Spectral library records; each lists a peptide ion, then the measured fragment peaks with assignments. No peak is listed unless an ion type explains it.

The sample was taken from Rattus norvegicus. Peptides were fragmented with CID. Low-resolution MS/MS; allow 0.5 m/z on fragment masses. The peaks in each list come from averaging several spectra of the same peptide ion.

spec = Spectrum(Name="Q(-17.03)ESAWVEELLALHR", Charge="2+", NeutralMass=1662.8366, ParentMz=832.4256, mz=np.array([159.1, 175.1, 310.1, 312.1, 328.1, 371.2, 381.1, 399.2, 425.3, 496.4, 540.3, 557.3, 567.3, 585.3, 609.4, 633.4, 656.4, 668.9, 684.4, 712.4, 722.5, 813.4, 823.5, 851.6, 942.5, 962.6, 980.7, 1055.6, 1061.7, 1079.7, 1168.7, 1239.7, 1265.8]), height=np.array([6, 4, 3, 14, 7, 6, 14, 31, 15, 25, 5, 16, 5, 68, 22, 12, 5, 3, 29, 5, 21, 8, 6, 29, 15, 9, 100, 13, 3, 78, 6, 5, 17]), ann=["immonium W", "y1", "b3-H2O", "y2", "b3", "a4", "b4-H2O", "b4", "y3", "y4", "y9^2+", "a5", "b5-H2O", "b5", "y5", "y10^2+", "a6", "y11^2+", "b6", "y12^2+", "y6", "b7", "precursor-H2O^2+", "y7", "b8", "y8-H2O", "y8", "b9", "y9-H2O", "y9", "b10", "b11", "y10"])
Estimated probability: 99%